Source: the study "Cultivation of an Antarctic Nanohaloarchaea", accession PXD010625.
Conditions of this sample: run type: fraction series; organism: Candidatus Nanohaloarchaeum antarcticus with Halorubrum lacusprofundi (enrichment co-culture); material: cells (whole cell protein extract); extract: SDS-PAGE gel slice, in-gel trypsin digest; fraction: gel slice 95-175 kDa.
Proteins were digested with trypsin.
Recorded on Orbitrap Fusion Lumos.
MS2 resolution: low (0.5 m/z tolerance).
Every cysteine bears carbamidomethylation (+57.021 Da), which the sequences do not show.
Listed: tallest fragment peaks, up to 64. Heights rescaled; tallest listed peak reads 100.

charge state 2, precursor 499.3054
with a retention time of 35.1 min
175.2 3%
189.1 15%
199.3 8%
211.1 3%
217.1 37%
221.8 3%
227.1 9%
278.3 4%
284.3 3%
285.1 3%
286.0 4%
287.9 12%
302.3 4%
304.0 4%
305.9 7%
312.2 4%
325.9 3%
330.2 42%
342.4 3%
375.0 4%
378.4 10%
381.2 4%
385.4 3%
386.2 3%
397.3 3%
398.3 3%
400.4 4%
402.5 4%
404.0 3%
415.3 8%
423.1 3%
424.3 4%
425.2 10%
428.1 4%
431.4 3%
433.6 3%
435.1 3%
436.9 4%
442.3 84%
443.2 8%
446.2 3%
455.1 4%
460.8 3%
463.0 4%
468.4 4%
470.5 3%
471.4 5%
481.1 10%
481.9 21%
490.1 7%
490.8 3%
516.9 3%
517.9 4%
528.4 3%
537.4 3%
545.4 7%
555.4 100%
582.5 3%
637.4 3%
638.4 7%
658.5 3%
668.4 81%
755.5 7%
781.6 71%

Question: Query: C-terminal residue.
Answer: Arginine, symbol R.

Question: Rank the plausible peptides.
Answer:
1. SELILPLGR (confidence 0.98)

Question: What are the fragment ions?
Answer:
mz,ion
175.2,y1
189.1,a2
217.1,b2
302.3,a3
312.2,b3-H2O
330.2,b3
425.2,b4-H2O or y4-NH3
442.3,y4
555.4,y5
668.4,y6
781.6,y7

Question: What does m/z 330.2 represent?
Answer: The m/z 330.2 peak is b3, meaning the first 3 residues (SEL), charge 1+.

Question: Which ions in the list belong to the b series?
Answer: b2 and b3.

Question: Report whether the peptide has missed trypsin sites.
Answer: No missed sites.